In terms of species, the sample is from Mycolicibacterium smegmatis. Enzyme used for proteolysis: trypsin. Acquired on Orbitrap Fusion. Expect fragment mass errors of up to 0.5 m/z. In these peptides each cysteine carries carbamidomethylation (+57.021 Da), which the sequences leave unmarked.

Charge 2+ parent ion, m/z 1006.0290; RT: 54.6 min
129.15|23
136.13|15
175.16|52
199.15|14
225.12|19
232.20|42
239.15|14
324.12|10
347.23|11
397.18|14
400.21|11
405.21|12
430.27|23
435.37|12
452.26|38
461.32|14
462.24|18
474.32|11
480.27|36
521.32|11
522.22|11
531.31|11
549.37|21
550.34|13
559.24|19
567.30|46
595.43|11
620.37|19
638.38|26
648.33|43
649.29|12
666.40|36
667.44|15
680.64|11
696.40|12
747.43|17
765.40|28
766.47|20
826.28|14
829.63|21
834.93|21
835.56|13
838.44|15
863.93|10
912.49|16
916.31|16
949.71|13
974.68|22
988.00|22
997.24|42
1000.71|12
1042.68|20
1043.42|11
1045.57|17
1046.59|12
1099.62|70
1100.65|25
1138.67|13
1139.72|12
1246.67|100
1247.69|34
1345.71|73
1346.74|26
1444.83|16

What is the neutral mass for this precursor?
2010.043 Da, the result of (m/z minus 1.00728) times 2.

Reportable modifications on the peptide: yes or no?
No.

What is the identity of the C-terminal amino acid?
Arginine (R).

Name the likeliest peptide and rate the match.
LGATHSVVFGGFAAHELAAR 99%

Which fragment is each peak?
175.16 (y1), 430.27 (y4), 452.26 (a5), 462.24 (b5-H2O), 480.27 (b5), 549.37 (b6-H2O), 559.24 (y5), 567.30 (b6), 638.38 (a7), 648.33 (b7-H2O), 649.29 (b7-H2O isotope), 666.40 (b7), 667.44 (b7 isotope), 696.40 (y6), 747.43 (b8-H2O), 765.40 (b8), 834.93 (y16(2+)), 838.44 (y8), 912.49 (b9), 949.71 (y19(2+)), 997.24 (prec-H2O(2+)), 1042.68 (y10), 1099.62 (y11), 1100.65 (y11 isotope), 1246.67 (y12), 1247.69 (y12 isotope), 1345.71 (y13), 1346.74 (y13 isotope), 1444.83 (y14)

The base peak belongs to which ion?
m/z 1246.67 = y12; the last 12 residues (FGGFAAHELAAR), charge 1+.

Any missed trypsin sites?
No missed cleavages.